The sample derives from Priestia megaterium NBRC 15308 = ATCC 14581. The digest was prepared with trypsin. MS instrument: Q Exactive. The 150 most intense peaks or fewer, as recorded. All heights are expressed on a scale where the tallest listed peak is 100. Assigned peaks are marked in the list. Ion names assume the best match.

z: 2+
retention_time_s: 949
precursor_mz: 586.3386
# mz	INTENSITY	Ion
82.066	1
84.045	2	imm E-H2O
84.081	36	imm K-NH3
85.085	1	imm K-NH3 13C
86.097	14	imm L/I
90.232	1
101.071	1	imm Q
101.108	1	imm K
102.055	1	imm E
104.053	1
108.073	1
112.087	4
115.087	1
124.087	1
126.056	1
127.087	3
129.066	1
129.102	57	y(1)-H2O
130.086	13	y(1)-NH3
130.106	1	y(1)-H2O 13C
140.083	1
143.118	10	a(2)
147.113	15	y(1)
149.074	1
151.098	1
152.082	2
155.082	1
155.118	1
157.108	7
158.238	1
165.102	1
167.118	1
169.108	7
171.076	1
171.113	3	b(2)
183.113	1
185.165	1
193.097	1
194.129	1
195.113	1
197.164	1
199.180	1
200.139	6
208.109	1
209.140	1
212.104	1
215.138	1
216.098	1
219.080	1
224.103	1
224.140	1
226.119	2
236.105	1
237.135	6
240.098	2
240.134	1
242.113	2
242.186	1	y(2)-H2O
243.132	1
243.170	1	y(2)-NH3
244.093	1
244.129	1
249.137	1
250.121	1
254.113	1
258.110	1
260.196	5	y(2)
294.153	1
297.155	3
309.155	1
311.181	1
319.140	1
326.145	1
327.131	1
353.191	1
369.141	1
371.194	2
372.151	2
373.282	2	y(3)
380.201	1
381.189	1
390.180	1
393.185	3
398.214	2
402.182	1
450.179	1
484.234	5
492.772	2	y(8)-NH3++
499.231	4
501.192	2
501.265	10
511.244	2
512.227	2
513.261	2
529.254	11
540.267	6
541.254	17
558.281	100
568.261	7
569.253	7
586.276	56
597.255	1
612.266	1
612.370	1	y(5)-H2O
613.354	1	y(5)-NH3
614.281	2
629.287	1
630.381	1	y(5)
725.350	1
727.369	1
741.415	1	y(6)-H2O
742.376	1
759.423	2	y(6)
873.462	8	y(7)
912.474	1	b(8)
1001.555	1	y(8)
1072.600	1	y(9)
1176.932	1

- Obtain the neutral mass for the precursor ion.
  The neutral mass is 1170.663 Da, from (m/z − 1.00728) × 2.

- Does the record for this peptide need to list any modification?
  None to report.

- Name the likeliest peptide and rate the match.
  VAKNEQELIK
ID confidence: secure
Next best: -

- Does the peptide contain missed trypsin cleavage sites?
  1 left uncut: after K3.

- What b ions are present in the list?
  b2 and b8.